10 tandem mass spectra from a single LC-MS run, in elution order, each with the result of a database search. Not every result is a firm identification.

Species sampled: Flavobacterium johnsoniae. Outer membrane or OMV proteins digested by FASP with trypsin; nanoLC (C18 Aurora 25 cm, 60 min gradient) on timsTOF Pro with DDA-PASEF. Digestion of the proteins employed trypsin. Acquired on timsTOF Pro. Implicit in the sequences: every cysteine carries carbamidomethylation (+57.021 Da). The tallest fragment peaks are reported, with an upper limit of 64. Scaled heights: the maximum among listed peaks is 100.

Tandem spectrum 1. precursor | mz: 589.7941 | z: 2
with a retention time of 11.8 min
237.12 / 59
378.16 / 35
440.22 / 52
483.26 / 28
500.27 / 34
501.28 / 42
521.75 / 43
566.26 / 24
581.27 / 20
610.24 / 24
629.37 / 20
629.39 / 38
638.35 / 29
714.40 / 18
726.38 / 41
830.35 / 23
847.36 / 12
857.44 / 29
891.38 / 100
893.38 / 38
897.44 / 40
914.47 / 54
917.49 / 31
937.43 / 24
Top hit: TYGNDKPDIR (90%)
Modifications: none
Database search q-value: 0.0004
Observed mass: 1177.574 Da
Order not fixed by the main ion series: T1-Y2, N4-D8, I9-R10
Annotated peaks:
237.12	a2+
483.26	y4-NH3+
581.27	p-NH3++
726.38	y6-NH3+
857.44	y7+
891.38	b8+
897.44	y8-NH3+
914.47	y8+

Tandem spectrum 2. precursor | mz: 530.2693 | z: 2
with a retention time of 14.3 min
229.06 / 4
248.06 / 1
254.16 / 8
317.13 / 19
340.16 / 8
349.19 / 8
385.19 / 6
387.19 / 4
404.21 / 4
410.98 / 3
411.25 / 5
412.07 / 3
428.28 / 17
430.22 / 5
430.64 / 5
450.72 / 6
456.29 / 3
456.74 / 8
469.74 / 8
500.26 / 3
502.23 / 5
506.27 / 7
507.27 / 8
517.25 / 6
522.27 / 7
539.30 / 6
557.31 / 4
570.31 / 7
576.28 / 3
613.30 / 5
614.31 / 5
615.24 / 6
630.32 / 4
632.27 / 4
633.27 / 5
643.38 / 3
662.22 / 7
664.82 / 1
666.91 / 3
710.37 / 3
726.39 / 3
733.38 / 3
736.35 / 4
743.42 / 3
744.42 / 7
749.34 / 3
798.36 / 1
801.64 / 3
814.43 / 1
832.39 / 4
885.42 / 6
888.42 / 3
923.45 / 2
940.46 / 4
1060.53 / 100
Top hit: MNALSDPRR (99%)
Modifications: none
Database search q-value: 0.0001
Observed mass: 1058.524 Da
Order not fixed by the main ion series: M1-A3, P7-R8
Annotated peaks:
229.06	b2-NH3+
317.13	b3+
387.19	int ALSD
411.25	y3-NH3+
428.28	y3+
430.22	b4+
517.25	b5+
613.30	y5-NH3+
615.24	b6-NH3+
630.32	y5+
632.27	b6+
726.39	y6-NH3+
743.42	y6+
885.42	b8+

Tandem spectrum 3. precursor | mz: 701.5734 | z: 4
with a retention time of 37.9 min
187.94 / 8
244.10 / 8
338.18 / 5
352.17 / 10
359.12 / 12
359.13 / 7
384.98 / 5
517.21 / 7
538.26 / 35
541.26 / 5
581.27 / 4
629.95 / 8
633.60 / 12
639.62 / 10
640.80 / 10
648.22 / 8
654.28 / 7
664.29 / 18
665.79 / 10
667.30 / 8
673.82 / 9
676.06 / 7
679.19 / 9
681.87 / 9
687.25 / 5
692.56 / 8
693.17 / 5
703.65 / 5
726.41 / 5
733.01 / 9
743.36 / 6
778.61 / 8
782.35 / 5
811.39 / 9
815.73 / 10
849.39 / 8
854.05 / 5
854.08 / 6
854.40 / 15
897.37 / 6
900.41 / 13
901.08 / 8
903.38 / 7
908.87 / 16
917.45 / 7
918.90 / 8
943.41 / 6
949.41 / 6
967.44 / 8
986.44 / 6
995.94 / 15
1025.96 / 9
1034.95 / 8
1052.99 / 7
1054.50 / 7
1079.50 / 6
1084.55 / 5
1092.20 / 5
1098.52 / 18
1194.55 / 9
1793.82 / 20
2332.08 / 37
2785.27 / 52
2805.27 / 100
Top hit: NEDIHSSNIGDHDRENVGIYAEYR (90%)
Modifications: none
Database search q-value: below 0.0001
Observed mass: 2802.264 Da
Order not fixed by the main ion series: N1-E2, H5-S6, S7-N8, G10-D11, H12-E15, N16-Y20, A21-E22, Y23-R24
Annotated peaks:
244.10	b2+
338.18	y2+
359.12	b3+
538.26	y4+
541.26	y13+++
640.80	y22++++
811.39	y13++
815.73	y21+++
854.08	y22+++
854.40	y7-NH3+
897.37	b8+
908.87	b16-NH3++
986.44	b18-H2O++
1054.50	y18++
1084.55	y9+
1793.82	y15+
2332.08	y20+

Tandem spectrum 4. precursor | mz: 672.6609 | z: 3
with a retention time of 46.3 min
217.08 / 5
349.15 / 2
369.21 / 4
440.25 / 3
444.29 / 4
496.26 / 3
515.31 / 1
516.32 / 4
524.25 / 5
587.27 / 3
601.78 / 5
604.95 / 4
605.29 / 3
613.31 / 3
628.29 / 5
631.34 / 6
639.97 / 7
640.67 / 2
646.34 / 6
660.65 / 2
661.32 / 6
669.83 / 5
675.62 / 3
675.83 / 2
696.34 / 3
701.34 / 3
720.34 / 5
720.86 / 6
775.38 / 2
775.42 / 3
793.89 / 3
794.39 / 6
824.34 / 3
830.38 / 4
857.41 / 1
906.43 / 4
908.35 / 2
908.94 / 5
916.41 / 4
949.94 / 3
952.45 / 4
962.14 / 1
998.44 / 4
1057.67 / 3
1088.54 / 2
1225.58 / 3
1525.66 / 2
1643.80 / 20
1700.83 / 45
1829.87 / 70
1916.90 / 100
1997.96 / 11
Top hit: VSEGGFTLHSGEANDASPLK (99%)
Modifications: none
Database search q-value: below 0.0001
Observed mass: 2014.961 Da
Order not fixed by the main ion series: F6-T7, S10-D15, P18-K20
Annotated peaks:
369.21	int ASPL
444.29	y4+
515.31	y5+
661.32	y13-NH3++
669.83	y13++
793.89	y15++
794.39	y15++ isotope
830.38	b17++
906.43	y18-H2O++
949.94	y19-H2O++
1088.54	y11+
1225.58	y12+
1643.80	y16+
1700.83	y17+
1829.87	y18+
1916.90	y19+

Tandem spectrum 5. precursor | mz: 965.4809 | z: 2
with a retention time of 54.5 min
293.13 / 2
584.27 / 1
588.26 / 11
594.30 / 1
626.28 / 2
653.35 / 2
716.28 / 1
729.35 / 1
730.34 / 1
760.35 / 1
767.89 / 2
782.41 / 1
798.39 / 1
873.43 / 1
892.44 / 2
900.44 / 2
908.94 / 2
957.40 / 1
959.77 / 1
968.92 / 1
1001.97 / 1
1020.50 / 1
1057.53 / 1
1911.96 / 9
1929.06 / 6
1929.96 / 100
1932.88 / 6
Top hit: LPADKQQEFLTAYYDK (90%)
Modifications: none
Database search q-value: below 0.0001
Observed mass: 1928.947 Da
Order not fixed by the main ion series: P2-Q6, Q7-E8, T11-A12, Y13-D15
Annotated peaks:
588.26	y4+
653.35	b6+
760.35	y6+
873.43	y7+
892.44	b15++
900.44	y15-NH3++
908.94	y15++
1020.50	y8+
1057.53	b9+
1929.96	p+

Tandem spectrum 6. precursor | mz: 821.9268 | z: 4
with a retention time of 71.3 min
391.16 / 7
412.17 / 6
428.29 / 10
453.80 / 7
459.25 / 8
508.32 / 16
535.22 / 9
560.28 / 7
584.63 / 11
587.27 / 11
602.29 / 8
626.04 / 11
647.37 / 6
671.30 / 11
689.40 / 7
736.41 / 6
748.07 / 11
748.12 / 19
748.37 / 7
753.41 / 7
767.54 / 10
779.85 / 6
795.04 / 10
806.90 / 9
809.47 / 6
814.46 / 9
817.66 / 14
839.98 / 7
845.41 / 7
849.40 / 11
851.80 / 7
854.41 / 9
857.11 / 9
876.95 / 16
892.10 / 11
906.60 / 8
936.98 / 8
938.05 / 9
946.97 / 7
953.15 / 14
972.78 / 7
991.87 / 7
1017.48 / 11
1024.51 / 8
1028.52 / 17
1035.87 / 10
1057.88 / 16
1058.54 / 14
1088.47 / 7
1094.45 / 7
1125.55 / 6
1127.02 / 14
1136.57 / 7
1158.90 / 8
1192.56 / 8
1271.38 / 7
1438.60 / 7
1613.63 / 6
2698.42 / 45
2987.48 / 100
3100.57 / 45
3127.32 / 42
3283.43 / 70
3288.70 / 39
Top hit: IAICEEEVSHEDAGKNQILDEHILIPLAK (90%)
Modifications: only the fixed ones
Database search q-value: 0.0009
Observed mass: 3283.678 Da
Order not fixed by the main ion series: C4-E5, E6-H22, P26-K29
Annotated peaks:
428.29	y4+
508.32	y9-H2O++
767.54	y7+
953.15	b25+++
1057.88	y28+++
2698.42	y24+
2987.48	y26+
3100.57	y27+

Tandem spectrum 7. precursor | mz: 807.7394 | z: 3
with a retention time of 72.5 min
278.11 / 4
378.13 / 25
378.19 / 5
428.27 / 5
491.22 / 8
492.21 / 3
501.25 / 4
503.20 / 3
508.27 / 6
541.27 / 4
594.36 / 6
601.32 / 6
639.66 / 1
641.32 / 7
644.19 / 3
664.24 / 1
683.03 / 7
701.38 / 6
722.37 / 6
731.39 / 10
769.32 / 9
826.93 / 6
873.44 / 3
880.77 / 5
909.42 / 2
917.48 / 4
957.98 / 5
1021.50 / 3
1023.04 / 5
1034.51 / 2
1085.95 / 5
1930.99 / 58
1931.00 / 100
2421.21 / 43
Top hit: DDFLPANTFVNKMNALSDPRR (60%)
Observed mass: 2420.196 Da
Annotated peaks:
378.13	b3+
428.27	y3+
491.22	b4+
873.44	y15-NH3++
917.48	y16++
1930.99	y17+

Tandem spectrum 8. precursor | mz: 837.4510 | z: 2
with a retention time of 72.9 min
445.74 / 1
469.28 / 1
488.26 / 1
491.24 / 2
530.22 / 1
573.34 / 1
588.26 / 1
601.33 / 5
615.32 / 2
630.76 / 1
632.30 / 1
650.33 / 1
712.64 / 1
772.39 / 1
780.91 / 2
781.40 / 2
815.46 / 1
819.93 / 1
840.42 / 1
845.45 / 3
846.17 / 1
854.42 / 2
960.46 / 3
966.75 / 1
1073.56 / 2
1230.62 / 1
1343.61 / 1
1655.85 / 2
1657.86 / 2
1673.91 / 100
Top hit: LPYNLIDGNGDTLIR (90%)
Modifications: none
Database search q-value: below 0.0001
Observed mass: 1672.887 Da
Order not fixed by the main ion series: P2-N4, G8-R15
Annotated peaks:
488.26	b4+
601.33	b5+
772.39	y14-NH3++
780.91	y14++
845.45	y8+
960.46	y9+
1073.56	y10+

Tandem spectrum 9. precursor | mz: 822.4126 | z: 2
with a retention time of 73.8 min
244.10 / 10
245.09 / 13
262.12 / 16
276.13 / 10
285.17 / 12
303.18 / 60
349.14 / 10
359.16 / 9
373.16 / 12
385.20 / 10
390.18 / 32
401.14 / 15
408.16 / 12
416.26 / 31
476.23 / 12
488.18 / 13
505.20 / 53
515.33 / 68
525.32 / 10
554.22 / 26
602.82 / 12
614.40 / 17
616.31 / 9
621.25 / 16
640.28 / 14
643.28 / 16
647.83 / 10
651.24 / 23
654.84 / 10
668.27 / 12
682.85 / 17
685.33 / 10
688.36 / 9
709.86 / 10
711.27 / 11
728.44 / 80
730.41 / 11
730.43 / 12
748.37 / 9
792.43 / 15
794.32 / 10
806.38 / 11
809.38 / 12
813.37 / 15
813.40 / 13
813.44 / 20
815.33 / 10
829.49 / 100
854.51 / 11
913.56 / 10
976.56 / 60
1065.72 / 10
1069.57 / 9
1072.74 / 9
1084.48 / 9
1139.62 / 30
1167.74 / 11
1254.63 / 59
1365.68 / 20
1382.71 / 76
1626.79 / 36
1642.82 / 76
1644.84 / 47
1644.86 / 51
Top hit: NFQDYFTNVVIQR (99%)
Modifications: none
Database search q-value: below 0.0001
Observed mass: 1642.811 Da
Order not fixed by the main ion series: N1-F2, Q12-R13
Annotated peaks:
244.10	int QD
245.09	b2-NH3+
262.12	b2+
276.13	int FQ
285.17	y2-H2O+
303.18	y2+
373.16	b3-NH3+
390.18	b3+
416.26	y3+
488.18	b4-NH3+
505.20	b4+
515.33	y4+
614.40	y5+
640.28	a5+
651.24	b5-NH3+
668.27	b5+
682.85	y11-H2O++
728.44	y6+
813.40	p-H2O++
815.33	b6+
829.49	y7+
976.56	y8+
1139.62	y9+
1254.63	y10+
1365.68	y11-NH3+
1382.71	y11+

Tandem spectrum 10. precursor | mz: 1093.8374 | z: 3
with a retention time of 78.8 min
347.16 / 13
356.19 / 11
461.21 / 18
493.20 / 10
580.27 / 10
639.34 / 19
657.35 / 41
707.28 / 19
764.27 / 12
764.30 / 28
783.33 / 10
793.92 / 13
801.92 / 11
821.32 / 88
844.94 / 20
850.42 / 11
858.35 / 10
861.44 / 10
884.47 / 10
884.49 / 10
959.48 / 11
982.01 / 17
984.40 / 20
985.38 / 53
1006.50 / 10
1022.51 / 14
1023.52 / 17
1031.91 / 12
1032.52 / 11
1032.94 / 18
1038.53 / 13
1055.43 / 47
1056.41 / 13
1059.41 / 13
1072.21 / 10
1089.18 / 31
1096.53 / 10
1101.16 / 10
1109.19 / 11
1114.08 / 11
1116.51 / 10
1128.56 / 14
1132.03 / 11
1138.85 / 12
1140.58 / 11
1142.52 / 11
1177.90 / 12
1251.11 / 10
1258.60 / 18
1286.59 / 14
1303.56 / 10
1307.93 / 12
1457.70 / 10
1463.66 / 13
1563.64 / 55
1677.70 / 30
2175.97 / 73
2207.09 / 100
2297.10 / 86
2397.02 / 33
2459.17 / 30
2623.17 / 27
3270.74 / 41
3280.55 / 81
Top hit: GLGGATSINLGYIGEQANPFTYAYGGDMNGDR (90%)
Modifications: none
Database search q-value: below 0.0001
Observed mass: 3278.490 Da
Order not fixed by the main ion series: G1-A5, T6-I8, N9-L10, G11-Y12, G14-A17, P19-Y22, D27-M28, G30-R32
Annotated peaks:
347.16	y3+
356.19	b5+
461.21	y4+
639.34	b8-H2O+
657.35	b8+
707.28	y6+
764.30	y7+
821.32	y8+
884.49	b10+
984.40	y9+
1031.91	y19++
1055.43	y10+
1303.56	y24-NH3++
1563.64	y14+
1677.70	y15+
2175.97	y20+
2207.09	b22-H2O+
2459.17	b24+
2623.17	y24+